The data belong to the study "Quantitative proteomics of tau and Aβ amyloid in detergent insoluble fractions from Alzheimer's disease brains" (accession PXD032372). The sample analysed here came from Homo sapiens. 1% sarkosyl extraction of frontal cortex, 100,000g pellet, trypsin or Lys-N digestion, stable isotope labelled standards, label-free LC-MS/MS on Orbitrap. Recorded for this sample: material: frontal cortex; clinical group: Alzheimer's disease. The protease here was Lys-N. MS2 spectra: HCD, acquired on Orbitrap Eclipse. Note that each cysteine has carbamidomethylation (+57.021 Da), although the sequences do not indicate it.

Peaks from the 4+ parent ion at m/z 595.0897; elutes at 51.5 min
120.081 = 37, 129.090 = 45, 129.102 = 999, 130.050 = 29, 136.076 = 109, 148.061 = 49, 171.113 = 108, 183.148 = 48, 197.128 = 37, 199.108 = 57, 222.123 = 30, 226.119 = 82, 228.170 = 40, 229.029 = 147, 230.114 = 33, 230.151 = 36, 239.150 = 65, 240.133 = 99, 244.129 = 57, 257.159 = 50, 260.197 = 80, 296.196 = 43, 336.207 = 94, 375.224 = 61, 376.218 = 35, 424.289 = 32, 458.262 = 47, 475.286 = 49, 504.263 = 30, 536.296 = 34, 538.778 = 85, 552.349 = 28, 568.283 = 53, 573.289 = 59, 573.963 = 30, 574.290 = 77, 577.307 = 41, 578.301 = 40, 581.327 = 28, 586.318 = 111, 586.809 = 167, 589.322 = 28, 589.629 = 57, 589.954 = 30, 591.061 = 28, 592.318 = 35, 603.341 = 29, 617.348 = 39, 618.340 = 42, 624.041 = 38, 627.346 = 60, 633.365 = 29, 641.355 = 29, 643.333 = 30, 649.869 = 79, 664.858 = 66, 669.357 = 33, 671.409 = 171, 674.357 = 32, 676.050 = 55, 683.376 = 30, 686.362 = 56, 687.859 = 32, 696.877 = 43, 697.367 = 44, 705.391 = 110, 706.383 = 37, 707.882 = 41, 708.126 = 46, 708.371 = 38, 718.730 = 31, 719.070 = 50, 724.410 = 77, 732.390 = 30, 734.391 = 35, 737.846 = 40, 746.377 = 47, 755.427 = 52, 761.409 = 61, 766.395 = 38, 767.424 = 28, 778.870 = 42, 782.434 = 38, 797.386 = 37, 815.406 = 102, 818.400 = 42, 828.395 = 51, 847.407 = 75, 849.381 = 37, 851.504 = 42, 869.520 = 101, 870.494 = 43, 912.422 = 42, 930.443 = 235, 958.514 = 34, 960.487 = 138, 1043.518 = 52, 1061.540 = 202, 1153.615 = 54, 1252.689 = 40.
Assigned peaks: {"376.218": "y3", "475.286": "y4", "671.409": "y6", "336.207": "y6^2+", "869.520": "y8", "257.159": "b2", "375.224": "b10^3+", "641.355": "b12^2+", "705.391": "b13^2+", "230.114": "y2-H2O", "458.262": "y4-NH3", "755.427": "y7-NH3", "851.504": "y8-H2O", "239.150": "b2-H2O", "240.133": "b2-NH3", "120.081": "b2-H2O^2+", "696.877": "b13-NH3^2+"}
Ranked matches:
* KQPLATQKDLTGQVPTPVVKQT [90%]
Mods: none | Theoretical neutral mass: 2376.3377 Da | Share of listed intensity explained: 17% | Bonds covered: 8 of 21 | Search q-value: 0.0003 | Neutral mass: 2376.330 Da | Stretches of unproven order: K1-Q2, P3-L10, T11-G12, P15-T16, P17-V18, K20-T22
Probable second peptide in the scan: KTIDDLEDKL [z=2] - b2 230.151, y2 260.197, y4 504.263, b5 573.289, y5 617.348, y7 847.407, b8 930.443, y8 960.487, y9 1061.540